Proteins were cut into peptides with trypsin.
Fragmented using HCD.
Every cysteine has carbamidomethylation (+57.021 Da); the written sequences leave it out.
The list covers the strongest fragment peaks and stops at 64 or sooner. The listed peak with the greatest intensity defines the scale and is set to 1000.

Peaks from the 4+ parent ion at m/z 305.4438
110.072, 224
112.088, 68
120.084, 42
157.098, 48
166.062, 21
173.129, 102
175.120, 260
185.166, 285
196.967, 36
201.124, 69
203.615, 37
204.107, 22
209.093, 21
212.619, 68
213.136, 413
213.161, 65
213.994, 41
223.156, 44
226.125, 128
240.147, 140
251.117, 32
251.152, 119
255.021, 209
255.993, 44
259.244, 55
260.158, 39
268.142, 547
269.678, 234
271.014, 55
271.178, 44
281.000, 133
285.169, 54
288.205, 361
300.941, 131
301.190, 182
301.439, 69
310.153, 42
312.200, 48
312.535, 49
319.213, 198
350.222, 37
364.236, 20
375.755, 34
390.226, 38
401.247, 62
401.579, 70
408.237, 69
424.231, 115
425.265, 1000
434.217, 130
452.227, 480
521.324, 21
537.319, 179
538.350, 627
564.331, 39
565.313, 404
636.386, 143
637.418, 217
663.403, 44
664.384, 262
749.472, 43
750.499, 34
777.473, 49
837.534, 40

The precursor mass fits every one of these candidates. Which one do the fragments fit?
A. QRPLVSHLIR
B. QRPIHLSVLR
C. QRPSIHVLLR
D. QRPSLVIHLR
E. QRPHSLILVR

The peptide is QRPSLVIHLR (D). b and y ions that find a matching peak: 8 for A, 6 for B, 10 for C, 14 for D and 5 for E.

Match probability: 99%
Marked peaks: 425.265 is y3+; 538.350 is y4+; 268.142 is b2-NH3+; 452.227 is b4-NH3+; 213.136 is y3++; 565.313 is b5-NH3+; 288.205 is y2+; 185.166 is int. LV-CO; 664.384 is b6-NH3+; 175.120 is y1+; 269.678 is y4++; 110.072 is imm(H); 637.418 is y5+; 319.213 is y5++; 301.190 is precursor-NH3++++; 300.941 is precursor-H2O++++; 226.125 is b4-H2O++; 251.152 is int. IH; 173.129 is int. SL-CO; 301.439 is precursor-NH3++++ isotope; 408.237 is y3-NH3+; 201.124 is int. SL; 112.088 is imm(R-NH3); 213.161 is int. LV; 285.169 is b2+; 777.473 is b7-NH3+; 312.535 is y8+++ isotope; 312.200 is y8+++; 663.403 is b6-H2O+; 271.178 is y2-NH3+; 223.156 is int. IH-CO; 837.534 is y7+; 564.331 is b5-H2O+; 350.222 is int. VIH; 750.499 is y6+; 375.755 is y6++; 521.324 is y4-NH3+; 364.236 is y9+++